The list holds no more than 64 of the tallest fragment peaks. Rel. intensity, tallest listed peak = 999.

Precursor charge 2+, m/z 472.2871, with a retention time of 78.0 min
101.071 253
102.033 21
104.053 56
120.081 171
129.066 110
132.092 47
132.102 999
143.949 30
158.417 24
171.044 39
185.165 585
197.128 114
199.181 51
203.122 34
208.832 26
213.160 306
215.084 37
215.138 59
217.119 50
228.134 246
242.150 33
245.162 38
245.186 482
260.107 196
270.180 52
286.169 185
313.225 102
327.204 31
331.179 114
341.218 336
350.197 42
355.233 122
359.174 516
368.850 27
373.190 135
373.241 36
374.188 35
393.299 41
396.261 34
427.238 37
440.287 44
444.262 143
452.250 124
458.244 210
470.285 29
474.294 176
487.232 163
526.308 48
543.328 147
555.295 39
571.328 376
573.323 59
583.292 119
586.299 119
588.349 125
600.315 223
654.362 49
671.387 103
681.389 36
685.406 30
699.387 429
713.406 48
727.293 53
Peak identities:
- 132.102: y1
- 185.165: a2
- 359.174: MVQ internal
- 245.186: y2
- 699.387: b7
- 571.328: b6
- 341.218: b4
- 213.160: b2
- 101.071: immonium Q
- 228.134: VQ internal
- 260.107: GAM internal
- 543.328: a6
- 355.233: y3-18
- 129.066: GA internal
- 671.387: a7
- 313.225: a4
- 104.053: immonium M
- 270.180: b3
- 373.241: y3
- 242.150: QI internal
Likeliest peptide: IVGAMVQII [99%]
Formula: C43H78N10O11S; Backbone bonds with an ion: 6 of 8; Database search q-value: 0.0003; Protein: Myeloperoxidase (MPO, P05164); Observed mass: 942.560 Da; Specificity: one end was not made by the enzyme

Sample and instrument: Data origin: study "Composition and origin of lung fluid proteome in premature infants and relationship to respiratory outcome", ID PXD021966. organism=Homo sapiens. Global proteomics of tracheal aspirate and plasma from intubated extremely premature infants with lung injury, to find the composition and origin of lung fluid proteins and candidate biomarkers of later respiratory outcome. This deposit contains tracheal aspirate and plasma runs from different infants. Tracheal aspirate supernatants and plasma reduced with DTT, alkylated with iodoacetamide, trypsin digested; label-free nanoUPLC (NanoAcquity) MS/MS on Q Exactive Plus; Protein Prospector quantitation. The peptides come from proteins digested with trypsin. Fragmented using HCD.